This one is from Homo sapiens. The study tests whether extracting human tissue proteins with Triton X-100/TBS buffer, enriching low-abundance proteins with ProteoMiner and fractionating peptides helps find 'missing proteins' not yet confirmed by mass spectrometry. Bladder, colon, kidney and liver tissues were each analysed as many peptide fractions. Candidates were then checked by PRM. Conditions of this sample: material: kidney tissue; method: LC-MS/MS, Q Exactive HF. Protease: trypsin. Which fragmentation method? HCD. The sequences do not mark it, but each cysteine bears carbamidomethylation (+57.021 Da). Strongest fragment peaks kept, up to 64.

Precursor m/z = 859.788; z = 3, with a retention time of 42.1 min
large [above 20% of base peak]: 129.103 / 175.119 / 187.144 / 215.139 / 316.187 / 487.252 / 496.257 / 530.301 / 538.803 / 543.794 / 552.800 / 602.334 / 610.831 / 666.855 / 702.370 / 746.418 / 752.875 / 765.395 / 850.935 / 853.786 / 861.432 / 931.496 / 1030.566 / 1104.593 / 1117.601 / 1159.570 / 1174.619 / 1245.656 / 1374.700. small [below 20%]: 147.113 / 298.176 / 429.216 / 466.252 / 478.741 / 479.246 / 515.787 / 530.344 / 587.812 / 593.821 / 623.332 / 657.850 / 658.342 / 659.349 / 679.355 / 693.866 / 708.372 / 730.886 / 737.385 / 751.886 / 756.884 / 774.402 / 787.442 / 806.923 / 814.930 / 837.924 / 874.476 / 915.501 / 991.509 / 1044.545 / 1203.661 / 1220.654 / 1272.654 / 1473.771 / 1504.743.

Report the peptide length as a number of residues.
Residues: 24.

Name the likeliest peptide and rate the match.
QGHRPLSQSIVEAGSVGQTDLNKR (98%)

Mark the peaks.
y1	175.119
internal PLS	298.176
y8++	466.252
b4	479.246
b9-H2O++	487.252
b9++	496.257
y9++	515.787
y4	530.344
b10-H2O++	543.794
b10++	552.800
y11++	587.812
b11-NH3++	593.821
b11++	602.334
y12++	623.332
b12-H2O++	657.850
b12-NH3++	658.342
b12++	666.855
b13-NH3++	693.866
b13++	702.370
b14++	730.886
y14++	737.385
y6	746.418
b15-H2O++	765.395
b15++	774.402
b16-H2O++	814.930
precursor-H2O+++	853.786
y7	874.476
y8	931.496
b9	991.509
y9	1030.566
b10	1104.593
y10	1117.601
y11	1174.619
b11	1203.661
y12	1245.656
y13	1374.700
y14	1473.771